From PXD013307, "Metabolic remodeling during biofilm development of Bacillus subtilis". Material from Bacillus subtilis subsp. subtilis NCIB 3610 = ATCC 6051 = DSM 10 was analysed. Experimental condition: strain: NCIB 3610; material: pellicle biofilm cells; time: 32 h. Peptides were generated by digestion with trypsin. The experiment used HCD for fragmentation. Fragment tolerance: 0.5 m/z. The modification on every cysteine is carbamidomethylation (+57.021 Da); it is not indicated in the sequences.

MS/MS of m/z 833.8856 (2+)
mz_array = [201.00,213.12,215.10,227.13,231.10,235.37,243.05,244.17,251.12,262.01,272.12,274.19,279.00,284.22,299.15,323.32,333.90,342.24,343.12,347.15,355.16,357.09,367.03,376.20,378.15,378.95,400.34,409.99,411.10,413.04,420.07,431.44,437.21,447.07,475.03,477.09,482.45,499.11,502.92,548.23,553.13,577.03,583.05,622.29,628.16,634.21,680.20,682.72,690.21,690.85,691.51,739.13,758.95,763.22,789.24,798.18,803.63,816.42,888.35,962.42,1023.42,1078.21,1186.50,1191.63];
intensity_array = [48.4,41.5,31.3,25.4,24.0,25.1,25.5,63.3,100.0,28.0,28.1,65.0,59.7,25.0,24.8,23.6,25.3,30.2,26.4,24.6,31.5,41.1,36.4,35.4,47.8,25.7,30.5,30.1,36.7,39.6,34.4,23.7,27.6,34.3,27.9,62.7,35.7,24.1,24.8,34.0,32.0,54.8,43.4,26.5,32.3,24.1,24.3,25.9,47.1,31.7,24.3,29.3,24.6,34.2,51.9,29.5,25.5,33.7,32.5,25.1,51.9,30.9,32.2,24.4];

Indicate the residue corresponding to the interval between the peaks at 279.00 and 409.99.
A difference of 130.99 is observed; it matches methionine (M), residue mass 131.04.

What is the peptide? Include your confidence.
1. MFMAYGVNAVYGTDK [99%]

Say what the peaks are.
y2 262.01
y4 420.07
y5 583.05
y10 1023.42
y11 1186.50
b2 279.00
b3 409.99
a2 251.12

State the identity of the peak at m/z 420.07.
Ion: y4. m/z: 420.07. Corresponds to the last 4 residues (GTDK), charge 1+.

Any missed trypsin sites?
Missed cleavages: none.

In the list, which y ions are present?
y2, y4, y5, y10 and y11.

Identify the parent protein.
NAD-dependent malic enzyme 1 (mleA, P54572), residues 278 to 292.